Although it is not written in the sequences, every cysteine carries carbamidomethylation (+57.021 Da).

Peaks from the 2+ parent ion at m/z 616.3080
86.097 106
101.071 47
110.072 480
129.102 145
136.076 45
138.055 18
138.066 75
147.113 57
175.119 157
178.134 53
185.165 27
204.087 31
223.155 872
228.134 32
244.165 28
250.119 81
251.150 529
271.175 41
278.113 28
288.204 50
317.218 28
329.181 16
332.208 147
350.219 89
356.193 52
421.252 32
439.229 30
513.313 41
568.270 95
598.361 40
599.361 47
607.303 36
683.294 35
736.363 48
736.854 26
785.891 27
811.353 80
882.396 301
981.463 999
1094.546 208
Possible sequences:
- HIVAQDETYR (confidence 0.99)
Explained intensity: 81%; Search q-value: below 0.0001; Observed mass: 1230.601 Da; Residues the ladder does not order: T8-Y9
Peak identities: 981.463 [y8] | 223.155 [a2] | 251.150 [b2] | 110.072 [Imm-H] | 882.396 [y7] | 1094.546 [y9] | 175.119 [y1] | 332.208 [b3-H2O] | 86.097 [Imm-L/I] | 568.270 [y4] | 350.219 [b3] | 811.353 [y6] | 101.071 [Imm-Q] | 136.076 [Imm-Y] | 607.303 [prec-H2O++] | 683.294 [y5] | 421.252 [b4] | 439.229 [y3]

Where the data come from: The biological material was derived from Nasonia vitripennis. Digestion enzyme: trypsin. MS used: Q Exactive HF.